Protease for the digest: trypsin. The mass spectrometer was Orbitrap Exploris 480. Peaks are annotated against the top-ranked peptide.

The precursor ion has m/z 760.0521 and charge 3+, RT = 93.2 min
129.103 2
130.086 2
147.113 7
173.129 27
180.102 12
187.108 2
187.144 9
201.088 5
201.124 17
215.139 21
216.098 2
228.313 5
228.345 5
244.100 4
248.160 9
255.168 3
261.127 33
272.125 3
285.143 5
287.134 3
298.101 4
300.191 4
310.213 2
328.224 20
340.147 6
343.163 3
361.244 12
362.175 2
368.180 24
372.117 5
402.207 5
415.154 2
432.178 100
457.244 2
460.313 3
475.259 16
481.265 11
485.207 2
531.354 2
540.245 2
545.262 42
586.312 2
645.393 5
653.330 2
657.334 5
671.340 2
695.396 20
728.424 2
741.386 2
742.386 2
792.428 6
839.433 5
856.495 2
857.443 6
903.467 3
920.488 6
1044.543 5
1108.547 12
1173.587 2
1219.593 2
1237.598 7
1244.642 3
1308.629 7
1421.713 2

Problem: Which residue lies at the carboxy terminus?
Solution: K = lysine.

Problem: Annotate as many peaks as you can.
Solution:
m/z 173.129: a2
m/z 201.124: b2
m/z 1108.547: y10
m/z 361.244: y3
m/z 248.160: y2
m/z 1237.598: y11
m/z 147.113: y1
m/z 1308.629: y12
m/z 792.428: y7
m/z 857.443: b9
m/z 920.488: y8
m/z 839.433: b9-18
m/z 645.393: y6
m/z 300.191: b3
m/z 460.313: y4
m/z 287.134: internal SQA
m/z 903.467: y8-17
m/z 272.125: internal AAE
m/z 343.163: internal AAEA
m/z 130.086: y1-17
m/z 1421.713: y13
m/z 129.103: y1-18
m/z 1173.587: y11-64
m/z 531.354: y5

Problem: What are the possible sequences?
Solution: SIVSQAAEALAEGMQM[Oxidation]NAVLTK
Confidence: 0.99

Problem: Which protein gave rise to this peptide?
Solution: Tfp pilus assembly protein PilV (NCTC10529_01294, A0AAX2J533), residues 53 to 74.

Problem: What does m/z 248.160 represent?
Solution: Peak at m/z 248.160, assigned y2: the last 2 residues (TK), charge 1+.

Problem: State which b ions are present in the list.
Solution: b2, b3 and b9.

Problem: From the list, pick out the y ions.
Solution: y1, y2, y3, y4, y5, y6, y7, y8, y10, y11, y12 and y13.